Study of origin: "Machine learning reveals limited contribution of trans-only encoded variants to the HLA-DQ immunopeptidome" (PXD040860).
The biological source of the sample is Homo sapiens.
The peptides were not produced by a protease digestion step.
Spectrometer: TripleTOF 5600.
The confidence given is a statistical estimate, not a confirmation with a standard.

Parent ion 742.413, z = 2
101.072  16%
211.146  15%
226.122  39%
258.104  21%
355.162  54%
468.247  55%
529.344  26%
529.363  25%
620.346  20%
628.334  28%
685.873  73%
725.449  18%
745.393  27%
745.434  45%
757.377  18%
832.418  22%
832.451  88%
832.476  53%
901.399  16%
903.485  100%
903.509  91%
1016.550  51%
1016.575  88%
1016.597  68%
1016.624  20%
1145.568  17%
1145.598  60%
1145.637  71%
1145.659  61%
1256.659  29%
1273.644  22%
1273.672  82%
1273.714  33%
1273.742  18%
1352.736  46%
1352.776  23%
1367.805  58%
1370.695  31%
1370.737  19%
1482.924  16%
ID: LPQELASSEQRIL (prob. 0.99)
Bond coverage: 9 of 12
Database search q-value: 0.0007
Protein's organism: Homo sapiens
Neutral mass: 1482.811 Da
Stretches of unproven order: S8-E9, Q10-I12
Explained peaks: 903.49 is y8 | 1016.58 is y9 | 832.45 is y7 | 1273.67 is y11 | 685.87 is y12++ | 1145.60 is y10 | 468.25 is b4 | 355.16 is internal PQE | 1352.74 is b12 | 745.43 is y6 | 226.12 is internal PQ | 1256.66 is y11-NH3 | 628.33 is y11-H2O++ | 529.34 is y4 | 1370.74 is y12 | 101.07 is Q immonium | 211.15 is b2